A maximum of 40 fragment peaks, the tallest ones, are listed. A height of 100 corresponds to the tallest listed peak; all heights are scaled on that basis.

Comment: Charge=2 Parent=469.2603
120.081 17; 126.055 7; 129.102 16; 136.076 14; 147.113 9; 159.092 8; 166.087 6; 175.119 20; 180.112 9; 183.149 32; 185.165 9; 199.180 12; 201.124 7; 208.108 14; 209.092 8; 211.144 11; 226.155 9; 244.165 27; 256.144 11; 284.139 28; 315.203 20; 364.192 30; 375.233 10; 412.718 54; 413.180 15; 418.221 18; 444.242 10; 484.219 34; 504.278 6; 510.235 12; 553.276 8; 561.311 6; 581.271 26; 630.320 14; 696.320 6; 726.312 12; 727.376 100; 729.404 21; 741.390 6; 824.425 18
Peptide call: IPPWEAPK
Estimated confidence: high, 99%
PTMs: none
Theoretical neutral mass: 936.5069 Da
Precursor mass error: -0.9 ppm
Intensity explained: 69%
Protein match: Coagulation factor XII (F12, P00748)
Protein positions: 20-27
Neutral mass: 936.506 Da
Specificity: one end was not made by the enzyme
Order not shown by the fragments: none
Ions assigned: 147.11 [y1] | 244.17 [y2] | 315.20 [y3] | 444.24 [y4] | 630.32 [y5] | 727.38 [y6] | 364.19 [y6^2] | 824.43 [y7] | 412.72 [y7^2] | 211.14 [b2] | 129.10 [y1-18] | 226.16 [y2-18] | 183.15 [a2] | 256.14 [internal PW-28] | 284.14 [internal PW] | 413.18 [internal PWE] | 484.22 [internal PWEA] | 510.24 [internal PPWE] | 581.27 [internal PPWEA] | 159.09 [W immonium]

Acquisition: The sample was obtained from Homo sapiens. Recorded for this sample: material: serum; clinical group: HLA-conferred type 1 diabetes risk. Proteins were digested with trypsin. The instrument in this experiment was Q Exactive HF; ions were fragmented by HCD.